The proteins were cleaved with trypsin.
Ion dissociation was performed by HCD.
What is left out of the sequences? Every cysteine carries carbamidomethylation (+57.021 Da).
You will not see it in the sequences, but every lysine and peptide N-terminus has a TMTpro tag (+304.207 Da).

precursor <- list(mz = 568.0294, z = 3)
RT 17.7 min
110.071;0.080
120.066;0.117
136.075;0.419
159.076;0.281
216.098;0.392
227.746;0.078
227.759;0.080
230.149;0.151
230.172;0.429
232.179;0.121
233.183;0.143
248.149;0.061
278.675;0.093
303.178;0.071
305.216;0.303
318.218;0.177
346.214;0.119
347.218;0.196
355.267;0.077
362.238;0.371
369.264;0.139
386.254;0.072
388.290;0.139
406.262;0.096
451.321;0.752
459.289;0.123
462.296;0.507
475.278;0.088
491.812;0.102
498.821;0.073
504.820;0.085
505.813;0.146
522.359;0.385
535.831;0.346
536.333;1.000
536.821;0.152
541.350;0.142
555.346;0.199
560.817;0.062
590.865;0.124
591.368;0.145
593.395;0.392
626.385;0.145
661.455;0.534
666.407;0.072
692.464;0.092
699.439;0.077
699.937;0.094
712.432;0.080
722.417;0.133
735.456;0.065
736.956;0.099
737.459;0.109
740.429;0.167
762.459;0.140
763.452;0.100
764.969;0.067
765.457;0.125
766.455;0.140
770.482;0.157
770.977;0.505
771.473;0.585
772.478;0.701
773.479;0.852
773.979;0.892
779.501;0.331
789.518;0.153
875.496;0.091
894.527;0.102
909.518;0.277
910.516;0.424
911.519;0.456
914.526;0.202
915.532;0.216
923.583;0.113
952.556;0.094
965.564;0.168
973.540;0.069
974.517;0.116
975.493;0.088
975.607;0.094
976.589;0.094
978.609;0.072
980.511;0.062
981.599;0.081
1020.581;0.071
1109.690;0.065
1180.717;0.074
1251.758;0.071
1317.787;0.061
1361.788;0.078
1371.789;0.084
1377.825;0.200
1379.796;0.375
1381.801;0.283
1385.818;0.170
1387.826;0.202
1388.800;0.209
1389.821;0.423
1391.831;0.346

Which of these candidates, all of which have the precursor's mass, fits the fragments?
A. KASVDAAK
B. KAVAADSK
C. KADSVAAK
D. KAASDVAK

C - KADSVAAK.

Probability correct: 0.99
Fragment ions: whole tag at 305.22, b1++ at 369.26, y1 at 451.32, b3++ at 462.30, b4++ at 505.81, y2 at 522.36, b5++ at 555.35, b6++ at 590.87, b6++ M+1 at 591.37, y3 at 593.40, b7++ at 626.39, y4 at 692.46, y5 at 779.50, y6 at 894.53, b3 at 923.58, y7 at 965.56, b5 at 1109.69, b6 at 1180.72, b7 at 1251.76